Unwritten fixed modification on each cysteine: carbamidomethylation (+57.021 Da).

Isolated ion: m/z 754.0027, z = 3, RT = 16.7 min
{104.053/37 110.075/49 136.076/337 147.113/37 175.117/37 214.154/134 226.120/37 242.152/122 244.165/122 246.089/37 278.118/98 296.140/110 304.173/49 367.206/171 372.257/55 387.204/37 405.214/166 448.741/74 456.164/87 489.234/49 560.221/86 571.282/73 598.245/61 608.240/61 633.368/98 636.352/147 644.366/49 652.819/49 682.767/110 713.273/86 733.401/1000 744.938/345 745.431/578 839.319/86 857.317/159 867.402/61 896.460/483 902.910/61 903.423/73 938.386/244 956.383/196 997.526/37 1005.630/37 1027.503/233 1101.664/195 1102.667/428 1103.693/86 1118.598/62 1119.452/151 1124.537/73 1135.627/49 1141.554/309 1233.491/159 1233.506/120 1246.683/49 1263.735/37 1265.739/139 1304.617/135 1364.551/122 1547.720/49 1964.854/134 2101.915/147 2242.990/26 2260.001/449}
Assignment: TGHCAADGSVYNMYPGFKER
How sure: 99%
Modified residues: only the fixed ones | Theoretical neutral mass: 2258.9837 Da | Matched intensity: 66% | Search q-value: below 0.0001 | Precursor neutral mass: 2258.986 Da | Order taken from the database: T1-G2, G8-S9, G16-E19
Peaks accounted for:
| m/z | ion |
|---|---|
| 175.117 | y1 |
| 636.352 | y5 |
| 733.401 | y6 |
| 367.206 | y6(2+) |
| 896.460 | y7 |
| 448.741 | y7(2+) |
| 1027.503 | y8 |
| 1141.554 | y9 |
| 571.282 | y9(2+) |
| 1304.617 | y10 |
| 652.819 | y10(2+) |
| 1547.720 | y13 |
| 867.402 | y15(2+) |
| 902.910 | y16(2+) |
| 1964.854 | y17 |
| 2101.915 | y18 |
| 296.140 | b3 |
| 456.164 | b4 |
| 598.245 | b6 |
| 713.273 | b7 |
| 857.317 | b9 |
| 956.383 | b10 |
| 1119.452 | b11 |
| 560.221 | b11(2+) |
| 1233.491 | b12 |
| 1364.551 | b13 |
| 682.767 | b13(2+) |
| 1124.537 | y9-NH3 |
| 839.319 | b9-H2O |
| 938.386 | b10-H2O |
| 608.240 | b12-H2O(2+) |
| 2260.001 | p |
| 246.089 | internal-NM |
| 387.204 | internal-FKE-H2O |
| 405.214 | internal-FKE |
| 104.053 | imm(M) |
| 136.076 | imm(Y) |

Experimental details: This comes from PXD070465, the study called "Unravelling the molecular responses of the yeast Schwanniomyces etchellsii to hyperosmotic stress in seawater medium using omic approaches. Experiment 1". The proteins were cleaved with trypsin. Mass spectrometer used: TripleTOF 6600+.